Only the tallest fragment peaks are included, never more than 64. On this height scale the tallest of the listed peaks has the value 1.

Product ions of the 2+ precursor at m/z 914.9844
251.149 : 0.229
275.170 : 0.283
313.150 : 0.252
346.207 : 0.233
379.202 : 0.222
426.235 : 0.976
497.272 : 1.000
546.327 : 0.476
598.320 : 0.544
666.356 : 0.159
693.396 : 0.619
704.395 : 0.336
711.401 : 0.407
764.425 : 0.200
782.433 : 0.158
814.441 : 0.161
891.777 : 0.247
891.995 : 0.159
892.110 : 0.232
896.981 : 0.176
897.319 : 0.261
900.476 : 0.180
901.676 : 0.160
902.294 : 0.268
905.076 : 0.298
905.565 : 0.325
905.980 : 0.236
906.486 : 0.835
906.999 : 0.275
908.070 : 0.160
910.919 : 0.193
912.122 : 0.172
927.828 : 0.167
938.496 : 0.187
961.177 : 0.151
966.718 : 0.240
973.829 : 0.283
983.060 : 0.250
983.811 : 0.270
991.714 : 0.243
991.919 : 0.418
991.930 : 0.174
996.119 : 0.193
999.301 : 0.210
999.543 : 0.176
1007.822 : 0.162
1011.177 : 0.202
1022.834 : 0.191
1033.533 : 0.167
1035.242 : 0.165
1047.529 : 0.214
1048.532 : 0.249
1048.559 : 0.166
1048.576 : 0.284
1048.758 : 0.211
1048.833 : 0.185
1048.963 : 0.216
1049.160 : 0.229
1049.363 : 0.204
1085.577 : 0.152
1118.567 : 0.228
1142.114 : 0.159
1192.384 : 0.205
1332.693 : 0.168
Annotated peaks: [(275.170, "y2"), (346.207, "y3"), (546.327, "y5"), (704.395, "y7"), (1047.529, "y10"), (1118.567, "y11"), (1332.693, "y13"), (313.150, "b3"), (426.235, "b4"), (497.272, "b5"), (598.320, "b6"), (711.401, "b7"), (782.433, "b8"), (814.441, "y16-NH3 2+"), (693.396, "b7-H2O"), (764.425, "b8-H2O"), (905.980, "precursor-H2O 2+"), (906.486, "precursor-NH3 2+"), (1048.532, "y10 M+1")]
Candidates, best first: {"SPQLATLADEVSASLAKQ": "confident, 99%"}
Modified residues: none; Molecular formula: C78H133N21O29; Calculated mass: 1827.9578 Da; Error: -1.9 ppm; Bonds covered: 10 of 17; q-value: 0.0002; Protein match: Microtubule-associated protein tau (Mapt, P10637); Position in protein: 714-731; Neutral mass: 1827.954 Da; Order not fixed by the main ion series: S1-Q3, D9-V11, S12-A13, S14-L15, K17-Q18

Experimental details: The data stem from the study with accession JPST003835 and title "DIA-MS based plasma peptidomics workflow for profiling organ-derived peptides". Sampled organism(s): Mus musculus. Recorded for this sample: material: kidney; extract: endogenous peptide extract. The peptides under study were measured in the absence of a protease digestion step. Analysis was carried out on timsTOF HT.